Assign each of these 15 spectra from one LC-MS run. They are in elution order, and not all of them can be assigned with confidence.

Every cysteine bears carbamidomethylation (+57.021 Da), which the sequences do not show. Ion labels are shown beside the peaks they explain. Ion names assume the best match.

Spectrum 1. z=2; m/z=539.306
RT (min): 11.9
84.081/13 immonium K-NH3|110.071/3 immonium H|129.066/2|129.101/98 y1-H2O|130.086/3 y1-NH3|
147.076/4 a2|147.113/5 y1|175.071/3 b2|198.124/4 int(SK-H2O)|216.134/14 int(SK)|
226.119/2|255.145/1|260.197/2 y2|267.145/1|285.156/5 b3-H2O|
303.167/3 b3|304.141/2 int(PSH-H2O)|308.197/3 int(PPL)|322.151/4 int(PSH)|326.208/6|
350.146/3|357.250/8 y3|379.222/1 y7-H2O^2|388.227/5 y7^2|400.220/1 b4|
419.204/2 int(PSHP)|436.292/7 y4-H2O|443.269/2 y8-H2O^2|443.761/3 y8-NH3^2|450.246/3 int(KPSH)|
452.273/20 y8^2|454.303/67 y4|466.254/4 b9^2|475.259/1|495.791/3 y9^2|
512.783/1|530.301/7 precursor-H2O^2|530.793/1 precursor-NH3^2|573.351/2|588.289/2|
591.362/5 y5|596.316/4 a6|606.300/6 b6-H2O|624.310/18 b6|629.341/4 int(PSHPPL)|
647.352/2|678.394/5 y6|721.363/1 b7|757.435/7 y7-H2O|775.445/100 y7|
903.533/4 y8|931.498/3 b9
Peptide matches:
1) SSKPSHPPLK, probability 99%
Modified residues: none; Molecular formula: C48H80N14O14; Share of listed intensity explained: 95%; Protein's organism: Pisum sativum; Precursor neutral mass: 1076.597 Da

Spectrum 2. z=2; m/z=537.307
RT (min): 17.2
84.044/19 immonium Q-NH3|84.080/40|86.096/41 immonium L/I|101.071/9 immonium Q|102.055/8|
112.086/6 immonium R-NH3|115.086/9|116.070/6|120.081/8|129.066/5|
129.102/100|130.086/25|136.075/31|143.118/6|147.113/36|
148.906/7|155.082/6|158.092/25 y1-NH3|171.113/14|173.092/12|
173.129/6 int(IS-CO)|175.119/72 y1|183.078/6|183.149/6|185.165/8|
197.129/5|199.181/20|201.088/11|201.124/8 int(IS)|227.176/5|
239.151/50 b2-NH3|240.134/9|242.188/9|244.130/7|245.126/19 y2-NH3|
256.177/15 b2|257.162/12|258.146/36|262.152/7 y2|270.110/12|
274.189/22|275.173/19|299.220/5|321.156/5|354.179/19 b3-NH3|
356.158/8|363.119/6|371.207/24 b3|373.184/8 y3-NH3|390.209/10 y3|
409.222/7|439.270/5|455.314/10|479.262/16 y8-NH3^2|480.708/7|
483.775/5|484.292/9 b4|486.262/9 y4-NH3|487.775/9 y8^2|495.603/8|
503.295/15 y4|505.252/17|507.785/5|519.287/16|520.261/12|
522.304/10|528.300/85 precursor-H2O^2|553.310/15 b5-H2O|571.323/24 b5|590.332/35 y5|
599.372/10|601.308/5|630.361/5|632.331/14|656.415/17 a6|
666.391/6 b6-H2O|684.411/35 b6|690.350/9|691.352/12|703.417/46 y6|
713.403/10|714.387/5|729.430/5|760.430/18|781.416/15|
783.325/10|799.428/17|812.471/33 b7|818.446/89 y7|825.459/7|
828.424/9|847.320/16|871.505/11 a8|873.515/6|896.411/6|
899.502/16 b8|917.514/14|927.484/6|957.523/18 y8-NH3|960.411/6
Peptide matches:
1) VRDISIQSR, probability 99%
Modified residues: none; Molecular formula: C44H80N16O15; Share of listed intensity explained: 50%; Precursor neutral mass: 1072.599 Da
Likely also present: EALKELDQK (2+, m/z 537.30): y1 147.11, b2 201.09, y2 275.17, y5 632.33, y6 760.43, b7 799.43, y7 873.52, b8 927.48

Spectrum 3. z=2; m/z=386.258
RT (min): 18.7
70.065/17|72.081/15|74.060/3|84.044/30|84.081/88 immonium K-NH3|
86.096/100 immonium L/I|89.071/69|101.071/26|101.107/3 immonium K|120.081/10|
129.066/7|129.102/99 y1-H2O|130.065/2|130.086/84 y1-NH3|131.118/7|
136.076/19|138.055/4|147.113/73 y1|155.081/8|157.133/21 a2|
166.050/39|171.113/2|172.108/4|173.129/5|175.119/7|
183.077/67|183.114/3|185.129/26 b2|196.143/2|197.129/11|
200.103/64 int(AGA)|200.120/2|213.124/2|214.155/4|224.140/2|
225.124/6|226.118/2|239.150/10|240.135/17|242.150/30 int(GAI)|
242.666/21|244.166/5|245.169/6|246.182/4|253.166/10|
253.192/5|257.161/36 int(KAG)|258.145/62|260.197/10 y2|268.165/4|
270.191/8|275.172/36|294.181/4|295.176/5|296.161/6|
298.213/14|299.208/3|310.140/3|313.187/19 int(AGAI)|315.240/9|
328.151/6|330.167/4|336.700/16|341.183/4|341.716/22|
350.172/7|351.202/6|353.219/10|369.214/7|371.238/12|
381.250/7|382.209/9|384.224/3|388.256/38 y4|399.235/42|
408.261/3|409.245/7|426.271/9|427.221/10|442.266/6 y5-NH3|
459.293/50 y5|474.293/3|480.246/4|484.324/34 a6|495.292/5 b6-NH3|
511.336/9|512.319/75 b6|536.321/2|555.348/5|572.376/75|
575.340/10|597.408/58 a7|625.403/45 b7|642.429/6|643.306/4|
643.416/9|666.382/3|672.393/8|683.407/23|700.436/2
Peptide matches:
1) IAKAGAIK, probability 25%
2) KALQALK, probability 20%
3) KAIQALK, probability 20%
Precursor neutral mass: 770.501 Da

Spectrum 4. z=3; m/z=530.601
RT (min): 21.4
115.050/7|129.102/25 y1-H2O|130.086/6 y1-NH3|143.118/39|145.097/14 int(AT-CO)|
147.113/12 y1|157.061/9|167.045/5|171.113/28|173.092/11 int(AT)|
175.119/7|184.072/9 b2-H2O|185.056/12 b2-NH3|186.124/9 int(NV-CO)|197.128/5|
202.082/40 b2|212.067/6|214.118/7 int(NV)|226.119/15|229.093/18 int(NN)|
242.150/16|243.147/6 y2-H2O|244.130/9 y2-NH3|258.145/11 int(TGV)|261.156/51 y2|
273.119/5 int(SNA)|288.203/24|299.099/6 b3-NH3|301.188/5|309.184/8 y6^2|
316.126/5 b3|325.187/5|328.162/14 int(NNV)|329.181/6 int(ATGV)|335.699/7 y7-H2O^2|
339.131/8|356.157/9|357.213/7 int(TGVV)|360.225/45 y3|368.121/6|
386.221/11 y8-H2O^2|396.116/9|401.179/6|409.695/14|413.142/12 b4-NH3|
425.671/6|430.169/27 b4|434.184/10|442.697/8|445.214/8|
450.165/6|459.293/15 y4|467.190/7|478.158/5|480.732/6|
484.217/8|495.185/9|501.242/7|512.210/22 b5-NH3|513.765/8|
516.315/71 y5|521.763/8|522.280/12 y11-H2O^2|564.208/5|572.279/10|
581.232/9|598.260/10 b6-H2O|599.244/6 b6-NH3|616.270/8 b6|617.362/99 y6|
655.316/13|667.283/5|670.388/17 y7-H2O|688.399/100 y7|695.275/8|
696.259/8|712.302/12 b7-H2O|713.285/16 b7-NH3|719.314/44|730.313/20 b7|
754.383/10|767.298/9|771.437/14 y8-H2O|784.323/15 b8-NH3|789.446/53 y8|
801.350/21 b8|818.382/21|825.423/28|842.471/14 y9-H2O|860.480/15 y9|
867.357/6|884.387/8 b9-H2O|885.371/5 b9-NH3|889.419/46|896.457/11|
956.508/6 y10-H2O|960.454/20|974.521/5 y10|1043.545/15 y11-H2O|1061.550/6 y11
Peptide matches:
1) SNNNVSNATATGVVNK, probability 99%
Modified residues: none; Molecular formula: C63H108N22O26; Share of listed intensity explained: 63%; Precursor neutral mass: 1588.781 Da

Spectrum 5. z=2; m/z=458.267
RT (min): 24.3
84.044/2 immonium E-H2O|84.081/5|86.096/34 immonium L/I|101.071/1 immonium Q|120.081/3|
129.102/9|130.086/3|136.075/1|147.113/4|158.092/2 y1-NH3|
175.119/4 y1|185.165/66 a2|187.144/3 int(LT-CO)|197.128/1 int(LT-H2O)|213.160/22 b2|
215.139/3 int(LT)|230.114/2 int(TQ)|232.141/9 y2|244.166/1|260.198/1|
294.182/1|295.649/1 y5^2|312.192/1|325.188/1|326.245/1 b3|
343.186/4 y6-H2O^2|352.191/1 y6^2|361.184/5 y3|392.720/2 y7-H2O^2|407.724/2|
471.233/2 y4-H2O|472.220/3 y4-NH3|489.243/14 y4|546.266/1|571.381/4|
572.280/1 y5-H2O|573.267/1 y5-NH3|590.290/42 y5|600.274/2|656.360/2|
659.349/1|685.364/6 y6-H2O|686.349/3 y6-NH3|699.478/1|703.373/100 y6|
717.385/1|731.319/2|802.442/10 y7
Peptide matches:
1) LVLTQEGR, probability 99%
Modified residues: none; Molecular formula: C39H70N12O13; Share of listed intensity explained: 88%; Protein's organism: Pisum sativum; Precursor neutral mass: 914.519 Da

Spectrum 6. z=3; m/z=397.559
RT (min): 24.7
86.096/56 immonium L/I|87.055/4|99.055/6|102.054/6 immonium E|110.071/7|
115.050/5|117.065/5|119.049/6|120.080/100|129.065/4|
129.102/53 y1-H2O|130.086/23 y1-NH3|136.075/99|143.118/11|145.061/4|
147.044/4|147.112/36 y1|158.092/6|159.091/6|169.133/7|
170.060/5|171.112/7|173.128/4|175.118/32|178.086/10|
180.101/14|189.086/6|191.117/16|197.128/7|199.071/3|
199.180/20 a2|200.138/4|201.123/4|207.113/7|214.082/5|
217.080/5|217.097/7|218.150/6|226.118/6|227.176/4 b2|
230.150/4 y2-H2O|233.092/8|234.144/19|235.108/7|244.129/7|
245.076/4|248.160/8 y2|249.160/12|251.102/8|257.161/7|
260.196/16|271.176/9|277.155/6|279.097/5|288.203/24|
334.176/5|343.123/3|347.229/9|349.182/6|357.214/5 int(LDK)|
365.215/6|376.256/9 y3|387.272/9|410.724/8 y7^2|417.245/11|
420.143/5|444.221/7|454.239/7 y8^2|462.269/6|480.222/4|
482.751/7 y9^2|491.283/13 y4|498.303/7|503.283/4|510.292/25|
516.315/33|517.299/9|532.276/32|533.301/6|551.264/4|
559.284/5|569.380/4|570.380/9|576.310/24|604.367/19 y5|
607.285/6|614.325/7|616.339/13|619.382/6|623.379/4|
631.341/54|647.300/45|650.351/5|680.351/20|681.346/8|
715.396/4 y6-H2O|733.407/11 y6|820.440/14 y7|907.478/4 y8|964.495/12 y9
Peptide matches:
1) ILGSSELDKTK, probability 99%
Modified residues: none; Molecular formula: C51H91N13O19; Share of listed intensity explained: 25%; Protein's organism: Pisum sativum; Precursor neutral mass: 1189.655 Da

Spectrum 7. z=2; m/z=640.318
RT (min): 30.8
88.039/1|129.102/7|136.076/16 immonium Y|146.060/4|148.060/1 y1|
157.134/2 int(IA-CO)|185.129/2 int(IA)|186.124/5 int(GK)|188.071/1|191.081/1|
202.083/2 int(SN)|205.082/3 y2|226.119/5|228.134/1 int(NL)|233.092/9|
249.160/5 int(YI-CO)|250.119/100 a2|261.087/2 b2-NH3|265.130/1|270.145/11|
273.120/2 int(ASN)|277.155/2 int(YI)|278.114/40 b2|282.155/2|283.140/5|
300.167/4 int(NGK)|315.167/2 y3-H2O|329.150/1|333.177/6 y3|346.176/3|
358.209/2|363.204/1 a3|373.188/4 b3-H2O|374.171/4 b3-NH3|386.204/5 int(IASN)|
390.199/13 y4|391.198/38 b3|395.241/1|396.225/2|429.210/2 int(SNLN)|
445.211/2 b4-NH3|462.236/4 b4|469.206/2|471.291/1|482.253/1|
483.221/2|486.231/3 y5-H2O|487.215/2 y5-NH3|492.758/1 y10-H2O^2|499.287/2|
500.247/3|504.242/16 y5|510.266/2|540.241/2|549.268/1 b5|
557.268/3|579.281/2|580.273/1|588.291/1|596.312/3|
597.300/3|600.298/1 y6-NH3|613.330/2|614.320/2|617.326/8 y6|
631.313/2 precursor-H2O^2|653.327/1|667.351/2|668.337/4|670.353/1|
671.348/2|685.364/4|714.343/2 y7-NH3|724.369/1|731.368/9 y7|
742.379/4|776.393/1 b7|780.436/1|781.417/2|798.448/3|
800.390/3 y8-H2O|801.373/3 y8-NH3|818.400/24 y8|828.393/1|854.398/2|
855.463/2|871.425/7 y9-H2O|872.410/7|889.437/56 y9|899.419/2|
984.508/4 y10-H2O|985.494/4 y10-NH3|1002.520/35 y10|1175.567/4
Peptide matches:
1) NYIASNLNGKGE, probability 99%
Modified residues: none; Molecular formula: C54H86N16O20; Share of listed intensity explained: 77%; Precursor neutral mass: 1278.621 Da

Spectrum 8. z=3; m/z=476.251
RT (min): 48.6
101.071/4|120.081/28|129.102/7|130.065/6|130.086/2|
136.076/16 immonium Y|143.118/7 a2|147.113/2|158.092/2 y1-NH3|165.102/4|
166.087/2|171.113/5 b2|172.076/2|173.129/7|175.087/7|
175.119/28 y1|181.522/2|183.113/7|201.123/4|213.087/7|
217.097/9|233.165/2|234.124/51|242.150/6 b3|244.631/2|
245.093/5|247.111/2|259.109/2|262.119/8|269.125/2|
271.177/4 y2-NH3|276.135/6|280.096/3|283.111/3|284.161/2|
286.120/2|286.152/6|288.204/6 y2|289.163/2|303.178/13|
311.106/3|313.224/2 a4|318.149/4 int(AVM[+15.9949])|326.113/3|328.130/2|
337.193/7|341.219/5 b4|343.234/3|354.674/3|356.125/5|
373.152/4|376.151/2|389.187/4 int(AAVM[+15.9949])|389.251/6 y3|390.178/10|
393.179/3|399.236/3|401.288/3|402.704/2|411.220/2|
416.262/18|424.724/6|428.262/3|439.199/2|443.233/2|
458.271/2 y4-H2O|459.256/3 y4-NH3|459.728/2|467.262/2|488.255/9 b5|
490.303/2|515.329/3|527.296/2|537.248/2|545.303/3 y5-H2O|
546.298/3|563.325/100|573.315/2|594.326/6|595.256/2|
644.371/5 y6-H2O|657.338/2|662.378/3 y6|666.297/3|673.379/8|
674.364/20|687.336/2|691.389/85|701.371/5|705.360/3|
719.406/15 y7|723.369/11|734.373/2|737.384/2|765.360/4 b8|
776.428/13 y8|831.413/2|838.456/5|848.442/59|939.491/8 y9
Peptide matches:
1) VAAVM[+15.9949]YGGVSSTIR, probability 99%
Modified residues: oxidation on M5; Molecular formula: C61H103N17O20S; Share of listed intensity explained: 20%; Protein's organism: Pisum sativum; Precursor neutral mass: 1425.731 Da
Likely also present: NFQFIQR (2+, m/z 476.75): b2 262.12, y2 303.18, b3 390.18, y3 416.26, b4 537.25, y5 691.39, y6 838.46

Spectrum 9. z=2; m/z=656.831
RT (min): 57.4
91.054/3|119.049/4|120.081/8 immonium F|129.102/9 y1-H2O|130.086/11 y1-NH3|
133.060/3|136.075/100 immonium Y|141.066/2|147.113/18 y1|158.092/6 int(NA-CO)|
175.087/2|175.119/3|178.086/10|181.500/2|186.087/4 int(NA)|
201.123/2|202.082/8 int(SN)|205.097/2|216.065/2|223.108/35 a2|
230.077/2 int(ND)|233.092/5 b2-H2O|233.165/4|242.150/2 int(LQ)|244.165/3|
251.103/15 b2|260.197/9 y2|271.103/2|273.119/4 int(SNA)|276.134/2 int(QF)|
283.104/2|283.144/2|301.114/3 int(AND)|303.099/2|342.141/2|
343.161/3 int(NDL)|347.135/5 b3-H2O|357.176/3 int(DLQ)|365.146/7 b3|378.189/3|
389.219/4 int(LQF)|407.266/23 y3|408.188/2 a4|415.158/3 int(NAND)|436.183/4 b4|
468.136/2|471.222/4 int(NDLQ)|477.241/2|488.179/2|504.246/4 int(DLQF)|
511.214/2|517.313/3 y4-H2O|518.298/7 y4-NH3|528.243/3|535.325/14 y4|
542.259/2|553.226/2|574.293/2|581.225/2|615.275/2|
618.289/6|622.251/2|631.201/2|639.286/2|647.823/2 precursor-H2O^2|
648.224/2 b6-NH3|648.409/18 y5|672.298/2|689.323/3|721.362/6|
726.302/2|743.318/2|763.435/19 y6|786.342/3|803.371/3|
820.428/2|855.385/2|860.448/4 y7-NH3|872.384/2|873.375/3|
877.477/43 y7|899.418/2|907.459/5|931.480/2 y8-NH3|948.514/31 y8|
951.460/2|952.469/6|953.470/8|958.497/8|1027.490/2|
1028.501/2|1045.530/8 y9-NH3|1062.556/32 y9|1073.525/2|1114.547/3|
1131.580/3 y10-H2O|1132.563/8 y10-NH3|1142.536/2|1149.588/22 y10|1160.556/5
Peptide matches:
1) YSNANDLQFIK, probability 99%
Modified residues: none; Molecular formula: C59H89N15O19; Share of listed intensity explained: 77%; Protein's organism: Pisum sativum; Precursor neutral mass: 1311.647 Da

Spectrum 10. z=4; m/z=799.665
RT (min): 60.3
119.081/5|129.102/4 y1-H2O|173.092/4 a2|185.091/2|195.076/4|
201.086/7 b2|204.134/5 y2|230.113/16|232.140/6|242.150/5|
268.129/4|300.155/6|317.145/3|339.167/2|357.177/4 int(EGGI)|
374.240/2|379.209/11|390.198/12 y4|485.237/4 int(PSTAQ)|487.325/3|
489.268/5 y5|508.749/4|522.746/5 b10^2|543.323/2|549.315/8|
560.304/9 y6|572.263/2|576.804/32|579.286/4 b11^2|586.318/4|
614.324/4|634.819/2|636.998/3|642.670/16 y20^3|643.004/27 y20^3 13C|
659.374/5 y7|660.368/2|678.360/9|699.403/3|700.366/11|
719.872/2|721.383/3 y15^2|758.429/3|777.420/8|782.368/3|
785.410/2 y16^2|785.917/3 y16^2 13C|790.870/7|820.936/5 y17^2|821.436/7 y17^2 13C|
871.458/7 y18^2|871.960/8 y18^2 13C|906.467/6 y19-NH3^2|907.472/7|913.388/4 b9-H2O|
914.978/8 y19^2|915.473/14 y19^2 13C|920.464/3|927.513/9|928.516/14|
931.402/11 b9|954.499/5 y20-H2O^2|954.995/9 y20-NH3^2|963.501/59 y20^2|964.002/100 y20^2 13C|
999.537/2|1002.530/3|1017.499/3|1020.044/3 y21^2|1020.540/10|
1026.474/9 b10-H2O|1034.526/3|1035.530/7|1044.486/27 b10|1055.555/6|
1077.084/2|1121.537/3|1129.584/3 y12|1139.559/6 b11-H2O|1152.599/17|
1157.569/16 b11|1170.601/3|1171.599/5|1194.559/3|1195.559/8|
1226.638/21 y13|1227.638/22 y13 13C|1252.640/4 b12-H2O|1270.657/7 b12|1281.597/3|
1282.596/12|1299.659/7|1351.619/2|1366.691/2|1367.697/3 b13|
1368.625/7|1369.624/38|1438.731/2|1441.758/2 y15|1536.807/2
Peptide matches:
1) EAEEKTEGGILLPSTAQSKPQGGEVVAVGEGK, probability 99%
Modified residues: none; Molecular formula: C136H227N37O51; Share of listed intensity explained: 57%; Protein's organism: Pisum sativum; Precursor neutral mass: 3194.631 Da
Likely also present: TQSSCQEVEGIFGR (2+, m/z 799.37): b2 230.11, y2 232.14, b3 317.15, y3 379.21, y5 549.32, y6 678.36, y9 1034.53, y10 1194.56, y11 1281.60, y12 1368.63

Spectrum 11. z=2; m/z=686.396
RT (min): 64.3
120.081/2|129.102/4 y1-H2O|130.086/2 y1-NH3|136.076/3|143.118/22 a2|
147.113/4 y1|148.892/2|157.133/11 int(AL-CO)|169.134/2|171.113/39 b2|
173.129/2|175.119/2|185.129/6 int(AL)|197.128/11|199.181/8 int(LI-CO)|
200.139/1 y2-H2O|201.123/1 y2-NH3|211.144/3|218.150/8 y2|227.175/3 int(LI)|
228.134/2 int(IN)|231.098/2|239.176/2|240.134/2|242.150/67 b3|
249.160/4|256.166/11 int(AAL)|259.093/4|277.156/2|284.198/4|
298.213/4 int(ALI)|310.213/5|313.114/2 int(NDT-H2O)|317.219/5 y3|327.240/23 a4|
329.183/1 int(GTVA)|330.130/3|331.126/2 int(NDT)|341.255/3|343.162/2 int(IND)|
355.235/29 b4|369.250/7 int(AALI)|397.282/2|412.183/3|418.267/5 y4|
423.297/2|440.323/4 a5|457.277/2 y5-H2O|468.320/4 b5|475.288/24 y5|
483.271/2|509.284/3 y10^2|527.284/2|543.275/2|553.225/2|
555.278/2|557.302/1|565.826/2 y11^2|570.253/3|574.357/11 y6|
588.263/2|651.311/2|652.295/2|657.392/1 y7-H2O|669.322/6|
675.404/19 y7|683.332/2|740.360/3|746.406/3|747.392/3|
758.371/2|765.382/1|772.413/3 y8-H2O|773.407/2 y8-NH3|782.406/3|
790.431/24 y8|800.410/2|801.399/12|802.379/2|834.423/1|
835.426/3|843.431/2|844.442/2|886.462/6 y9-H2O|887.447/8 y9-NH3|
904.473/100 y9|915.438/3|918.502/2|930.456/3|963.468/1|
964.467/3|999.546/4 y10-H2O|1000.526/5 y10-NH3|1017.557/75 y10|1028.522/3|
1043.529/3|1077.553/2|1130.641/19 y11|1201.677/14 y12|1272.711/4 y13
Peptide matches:
1) VAALINDTVGTVAK, probability 99%
Modified residues: none; Molecular formula: C60H106N16O20; Share of listed intensity explained: 80%; Protein's organism: Pisum sativum; Precursor neutral mass: 1370.777 Da

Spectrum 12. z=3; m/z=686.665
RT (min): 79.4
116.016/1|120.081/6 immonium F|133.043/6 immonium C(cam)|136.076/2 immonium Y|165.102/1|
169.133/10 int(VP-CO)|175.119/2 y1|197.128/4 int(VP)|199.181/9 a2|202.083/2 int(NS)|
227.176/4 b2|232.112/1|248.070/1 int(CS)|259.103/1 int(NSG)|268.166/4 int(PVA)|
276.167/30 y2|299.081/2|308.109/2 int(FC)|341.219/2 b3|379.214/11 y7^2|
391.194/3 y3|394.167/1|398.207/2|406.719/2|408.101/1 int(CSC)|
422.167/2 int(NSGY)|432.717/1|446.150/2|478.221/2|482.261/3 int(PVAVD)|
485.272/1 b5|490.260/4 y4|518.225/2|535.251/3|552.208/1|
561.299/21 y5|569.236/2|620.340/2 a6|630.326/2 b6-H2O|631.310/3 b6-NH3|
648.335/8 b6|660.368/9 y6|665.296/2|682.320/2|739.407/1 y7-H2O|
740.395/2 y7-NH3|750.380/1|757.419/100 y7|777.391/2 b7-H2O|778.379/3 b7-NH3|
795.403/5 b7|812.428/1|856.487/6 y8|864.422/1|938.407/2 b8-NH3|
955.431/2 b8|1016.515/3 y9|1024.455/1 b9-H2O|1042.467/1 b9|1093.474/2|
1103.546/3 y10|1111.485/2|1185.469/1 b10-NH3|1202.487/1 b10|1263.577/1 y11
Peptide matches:
1) IINSGYFCSCVPVAVDTR, probability 99%
Modified residues: only the fixed ones; Molecular formula: C89H140N24O28S2; Share of listed intensity explained: 90%; Protein's organism: Pisum sativum; Precursor neutral mass: 2056.973 Da

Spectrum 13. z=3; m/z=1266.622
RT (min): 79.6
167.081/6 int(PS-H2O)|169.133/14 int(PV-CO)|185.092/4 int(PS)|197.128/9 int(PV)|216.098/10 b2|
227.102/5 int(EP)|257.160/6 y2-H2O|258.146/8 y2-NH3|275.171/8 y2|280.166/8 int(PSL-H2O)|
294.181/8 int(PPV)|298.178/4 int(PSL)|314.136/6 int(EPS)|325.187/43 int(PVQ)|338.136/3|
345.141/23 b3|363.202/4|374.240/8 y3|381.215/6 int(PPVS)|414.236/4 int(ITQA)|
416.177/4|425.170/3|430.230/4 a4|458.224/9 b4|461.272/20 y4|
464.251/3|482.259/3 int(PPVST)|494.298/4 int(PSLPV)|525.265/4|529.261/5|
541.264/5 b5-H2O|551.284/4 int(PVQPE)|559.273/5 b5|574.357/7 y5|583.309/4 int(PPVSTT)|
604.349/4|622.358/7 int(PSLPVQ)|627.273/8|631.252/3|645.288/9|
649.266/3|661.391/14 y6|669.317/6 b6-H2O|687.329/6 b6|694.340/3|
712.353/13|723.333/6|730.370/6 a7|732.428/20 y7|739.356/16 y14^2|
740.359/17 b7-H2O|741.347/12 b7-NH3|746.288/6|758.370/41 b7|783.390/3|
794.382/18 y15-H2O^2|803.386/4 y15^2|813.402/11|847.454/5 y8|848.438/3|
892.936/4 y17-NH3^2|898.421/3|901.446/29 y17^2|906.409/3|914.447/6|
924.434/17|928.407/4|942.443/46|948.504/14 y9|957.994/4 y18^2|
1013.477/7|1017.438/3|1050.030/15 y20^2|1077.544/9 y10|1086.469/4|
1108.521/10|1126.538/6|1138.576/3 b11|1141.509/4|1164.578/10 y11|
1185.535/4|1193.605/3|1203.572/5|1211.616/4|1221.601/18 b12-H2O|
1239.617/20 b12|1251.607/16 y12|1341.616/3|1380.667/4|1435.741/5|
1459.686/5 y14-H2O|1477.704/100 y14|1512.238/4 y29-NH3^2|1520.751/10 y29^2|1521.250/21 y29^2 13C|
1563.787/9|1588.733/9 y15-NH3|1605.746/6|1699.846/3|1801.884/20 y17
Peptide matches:
1) SQEITQAPPVSTTETEPSLPVQPESSETDASLSVQK, probability 99%
Modified residues: none; Molecular formula: C160H261N41O65; Share of listed intensity explained: 74%; Protein's organism: Pisum sativum; Precursor neutral mass: 3796.844 Da

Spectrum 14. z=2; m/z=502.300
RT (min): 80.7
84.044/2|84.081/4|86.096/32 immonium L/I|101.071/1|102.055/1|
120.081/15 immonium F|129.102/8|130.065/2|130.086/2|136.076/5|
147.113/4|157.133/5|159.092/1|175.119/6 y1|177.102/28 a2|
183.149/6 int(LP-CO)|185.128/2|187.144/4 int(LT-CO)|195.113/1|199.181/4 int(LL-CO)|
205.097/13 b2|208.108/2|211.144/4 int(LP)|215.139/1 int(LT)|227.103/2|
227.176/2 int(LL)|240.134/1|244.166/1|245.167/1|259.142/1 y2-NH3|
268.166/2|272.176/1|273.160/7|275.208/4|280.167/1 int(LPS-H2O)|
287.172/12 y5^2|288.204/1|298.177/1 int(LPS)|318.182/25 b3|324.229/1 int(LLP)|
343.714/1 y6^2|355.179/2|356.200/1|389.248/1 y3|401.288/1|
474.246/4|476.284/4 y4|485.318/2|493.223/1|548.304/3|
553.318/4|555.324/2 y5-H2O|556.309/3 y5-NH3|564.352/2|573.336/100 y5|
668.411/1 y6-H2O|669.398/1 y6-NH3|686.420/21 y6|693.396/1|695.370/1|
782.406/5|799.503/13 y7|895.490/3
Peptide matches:
1) GFLLPSLTR, probability 99%
Modified residues: none; Molecular formula: C47H78N12O12; Share of listed intensity explained: 77%; Protein's organism: Pisum sativum; Precursor neutral mass: 1002.585 Da

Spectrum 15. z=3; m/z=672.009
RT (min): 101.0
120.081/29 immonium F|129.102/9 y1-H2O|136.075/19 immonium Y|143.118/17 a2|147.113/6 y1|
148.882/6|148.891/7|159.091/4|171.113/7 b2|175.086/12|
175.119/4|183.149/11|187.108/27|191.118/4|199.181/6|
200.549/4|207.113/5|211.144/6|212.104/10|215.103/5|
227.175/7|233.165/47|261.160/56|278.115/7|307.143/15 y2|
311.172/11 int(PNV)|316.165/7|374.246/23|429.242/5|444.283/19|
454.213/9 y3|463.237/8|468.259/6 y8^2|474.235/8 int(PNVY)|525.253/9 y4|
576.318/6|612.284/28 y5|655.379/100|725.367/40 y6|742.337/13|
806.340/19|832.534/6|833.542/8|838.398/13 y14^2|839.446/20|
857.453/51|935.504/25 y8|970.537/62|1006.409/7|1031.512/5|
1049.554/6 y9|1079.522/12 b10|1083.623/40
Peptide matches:
1) GLAPNVYSYNPLISAFCK, probability 99%
Modified residues: only the fixed ones; Molecular formula: C93H140N22O26S; Share of listed intensity explained: 30%; Protein's organism: Pisum sativum; Precursor neutral mass: 2013.005 Da

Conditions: Taxonomy: Lathyrus oleraceus. Pea chloroplasts were lysed, and membranes were separated on discontinuous then continuous sucrose gradients. Fractions were TCA-precipitated, gel-loaded and digested in-gel with trypsin. Peptides were run by nano-LC-MS/MS on a CSH C18 column with an Orbitrap Eclipse and searched with Mascot. Conditions of this sample: material: chloroplast membrane fraction; extract: sucrose gradient membrane fraction, in-gel tryptic digest. The digest was prepared with trypsin. Mass spectrometer used: Orbitrap Eclipse.